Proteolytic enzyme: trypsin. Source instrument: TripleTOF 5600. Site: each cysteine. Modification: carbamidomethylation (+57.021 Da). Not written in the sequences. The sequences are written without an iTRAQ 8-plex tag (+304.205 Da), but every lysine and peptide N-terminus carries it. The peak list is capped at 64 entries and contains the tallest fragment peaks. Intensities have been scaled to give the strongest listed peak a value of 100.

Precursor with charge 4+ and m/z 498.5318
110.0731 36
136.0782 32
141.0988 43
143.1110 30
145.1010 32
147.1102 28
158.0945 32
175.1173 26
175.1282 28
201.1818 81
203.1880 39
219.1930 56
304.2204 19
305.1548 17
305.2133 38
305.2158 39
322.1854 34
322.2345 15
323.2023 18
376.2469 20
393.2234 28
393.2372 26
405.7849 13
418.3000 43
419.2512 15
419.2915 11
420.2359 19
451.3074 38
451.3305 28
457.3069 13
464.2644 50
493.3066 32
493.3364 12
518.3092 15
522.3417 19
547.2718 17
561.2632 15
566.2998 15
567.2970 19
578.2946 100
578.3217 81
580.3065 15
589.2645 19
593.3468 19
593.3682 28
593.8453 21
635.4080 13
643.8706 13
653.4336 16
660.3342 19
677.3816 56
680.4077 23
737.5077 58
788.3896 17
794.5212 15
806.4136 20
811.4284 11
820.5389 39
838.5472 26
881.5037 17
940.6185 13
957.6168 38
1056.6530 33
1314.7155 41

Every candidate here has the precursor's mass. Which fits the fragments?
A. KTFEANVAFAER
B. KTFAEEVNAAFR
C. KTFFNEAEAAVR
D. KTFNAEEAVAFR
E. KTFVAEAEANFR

B
Looking at matched b and y ions, we get 5 for A, 11 for B, 3 for C, 5 for D and 4 for E.

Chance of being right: 99%
Peak identities:
158.0945	y1-NH3
175.1173	y1
305.1548	y2-NH3
305.2133	tag ion
322.1854	y2
393.2234	y3
464.2644	y4
493.3066	b3++
578.2946	y5
593.3682	b5++
660.3342	y6-NH3
677.3816	y6
737.5077	b1
788.3896	y7-H2O
806.4136	y7
820.5389	b2-H2O
838.5472	b2
957.6168	a3
1056.6530	b4